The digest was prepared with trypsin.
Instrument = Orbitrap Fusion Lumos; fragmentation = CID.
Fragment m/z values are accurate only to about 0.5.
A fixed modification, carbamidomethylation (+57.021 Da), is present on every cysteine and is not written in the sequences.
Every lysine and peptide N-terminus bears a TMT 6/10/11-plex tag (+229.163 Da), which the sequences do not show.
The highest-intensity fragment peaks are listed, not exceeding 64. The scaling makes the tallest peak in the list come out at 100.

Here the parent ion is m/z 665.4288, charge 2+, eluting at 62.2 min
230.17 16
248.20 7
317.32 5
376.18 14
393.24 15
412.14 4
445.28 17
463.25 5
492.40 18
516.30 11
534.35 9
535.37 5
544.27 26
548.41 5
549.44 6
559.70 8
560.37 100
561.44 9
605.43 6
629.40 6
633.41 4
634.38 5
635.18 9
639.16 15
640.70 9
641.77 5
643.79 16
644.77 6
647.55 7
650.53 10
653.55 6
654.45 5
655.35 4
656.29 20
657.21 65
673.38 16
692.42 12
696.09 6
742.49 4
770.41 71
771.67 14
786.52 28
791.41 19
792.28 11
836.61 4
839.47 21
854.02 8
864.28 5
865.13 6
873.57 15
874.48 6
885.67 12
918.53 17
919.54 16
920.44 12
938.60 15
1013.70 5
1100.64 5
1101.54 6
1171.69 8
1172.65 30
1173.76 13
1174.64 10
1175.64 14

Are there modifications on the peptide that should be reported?
No, none to report.

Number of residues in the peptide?
Residue count: 8.

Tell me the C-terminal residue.
K (lysine).

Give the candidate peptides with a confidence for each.
SQVLLPSK [99%]

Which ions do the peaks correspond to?
mz,ion
376.18,y_1 +K
463.25,y_2 +S
560.37,y_3 +P
673.38,y_4 +L
786.52,y_5 +L
885.67,y_6 +V
1013.70,y_7 +Q
544.27,b_3 +SQV
770.41,b_5 +LL
516.30,a_3
629.40,a_4
742.49,a_5
839.47,a_6
445.28,b_2 or y_2-H2O
561.44,y_3 iso1